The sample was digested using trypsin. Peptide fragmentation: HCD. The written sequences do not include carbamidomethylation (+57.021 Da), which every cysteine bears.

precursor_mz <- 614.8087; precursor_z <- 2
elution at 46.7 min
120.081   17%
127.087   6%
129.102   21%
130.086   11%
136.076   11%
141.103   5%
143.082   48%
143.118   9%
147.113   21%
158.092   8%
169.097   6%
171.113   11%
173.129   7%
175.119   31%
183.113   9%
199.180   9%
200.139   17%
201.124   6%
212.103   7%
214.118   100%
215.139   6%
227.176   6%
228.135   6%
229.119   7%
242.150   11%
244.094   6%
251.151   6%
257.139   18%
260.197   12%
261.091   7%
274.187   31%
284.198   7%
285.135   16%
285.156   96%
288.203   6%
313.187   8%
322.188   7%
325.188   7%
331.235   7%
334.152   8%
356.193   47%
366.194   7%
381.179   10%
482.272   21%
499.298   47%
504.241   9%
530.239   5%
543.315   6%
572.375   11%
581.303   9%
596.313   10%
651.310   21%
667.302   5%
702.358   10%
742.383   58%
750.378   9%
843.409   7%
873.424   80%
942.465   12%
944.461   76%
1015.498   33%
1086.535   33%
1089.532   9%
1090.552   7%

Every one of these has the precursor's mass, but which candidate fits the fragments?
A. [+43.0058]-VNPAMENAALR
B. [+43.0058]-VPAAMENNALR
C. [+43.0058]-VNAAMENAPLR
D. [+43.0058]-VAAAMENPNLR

It is D, [+43.0058]-VAAAMENPNLR.

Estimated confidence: 99%
Peak annotations:
175.119 → y1
288.203 → y2
499.298 → y4
742.383 → y6
873.424 → y7
944.461 → y8
1015.498 → y9
1086.535 → y10
143.082 → b1
214.118 → b2
285.156 → b3
356.193 → b4
158.092 → y1-NH3
482.272 → y4-NH3
596.313 → y5-NH3
200.139 → int NL-CO
212.103 → int NP
228.135 → int NL
244.094 → int EN
261.091 → int ME
325.188 → int PNL